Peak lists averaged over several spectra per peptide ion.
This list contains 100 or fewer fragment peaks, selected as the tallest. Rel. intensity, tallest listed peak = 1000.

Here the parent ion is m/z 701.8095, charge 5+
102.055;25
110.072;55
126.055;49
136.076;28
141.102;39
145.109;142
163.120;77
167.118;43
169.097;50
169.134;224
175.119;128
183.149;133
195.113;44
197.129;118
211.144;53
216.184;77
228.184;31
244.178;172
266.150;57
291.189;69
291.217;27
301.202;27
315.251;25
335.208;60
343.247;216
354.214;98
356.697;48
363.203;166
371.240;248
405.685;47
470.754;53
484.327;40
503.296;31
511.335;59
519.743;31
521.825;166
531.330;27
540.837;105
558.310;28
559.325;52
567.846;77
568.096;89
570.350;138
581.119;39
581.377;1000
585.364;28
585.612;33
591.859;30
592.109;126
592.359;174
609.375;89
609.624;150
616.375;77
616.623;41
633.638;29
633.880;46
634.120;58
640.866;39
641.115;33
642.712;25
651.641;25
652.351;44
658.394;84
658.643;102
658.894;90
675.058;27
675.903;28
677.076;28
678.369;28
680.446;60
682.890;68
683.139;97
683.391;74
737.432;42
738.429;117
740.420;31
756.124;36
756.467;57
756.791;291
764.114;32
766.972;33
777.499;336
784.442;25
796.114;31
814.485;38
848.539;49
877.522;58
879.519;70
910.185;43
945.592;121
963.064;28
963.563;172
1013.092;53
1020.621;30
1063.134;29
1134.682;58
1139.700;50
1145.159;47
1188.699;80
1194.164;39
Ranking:
1. (+144.10)-VVPAPEAK(+144.10)PAPSLNRPK(+144.10)T(+79.97)PPPAPVPIPVR [favoured]
2. (+144.10)-VVPAPEAK(+144.10)PAPS(+79.97)LNRPK(+144.10)TPPPAPVPIPVR [outside chance]
The peaks do not settle the modification site.
Source protein: Transcription initiation factor TFIID subunit 3 (Taf3, Q5HZG4)
Species: Mus musculus
Fragment annotation for the leading candidate:
175.119 → y1
371.240 → y3
484.327 → y4
581.377 → y5
291.189 → y5 2+
680.446 → y6
777.499 → y7
848.539 → y8
945.592 → y9
521.825 → y10 2+
1139.700 → y11
570.350 → y11 2+
244.178 → b1
343.247 → b2
511.335 → b4
737.432 → b6
540.837 → b8 2+
910.185 → b22 3+
354.214 → y3-NH3
652.351 → y12-NH3 2+
1134.682 → b18-H3PO4 2+
216.184 → a1
315.251 → a2
141.102 → internal PA-CO
167.118 → internal PP-CO
169.097 → internal PA
169.134 → internal VP-CO
183.149 → internal PI-CO
195.113 → internal PP
197.129 → internal VP
211.144 → internal PI
266.150 → internal PAP
363.203 → internal PPPA
559.325 → internal PPPAPV
738.429 → internal PAPEAK(+144.10)
102.055 → imm. E
145.109 → intact tag

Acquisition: Organism(s): Mus musculus. Fragmentation | HCD.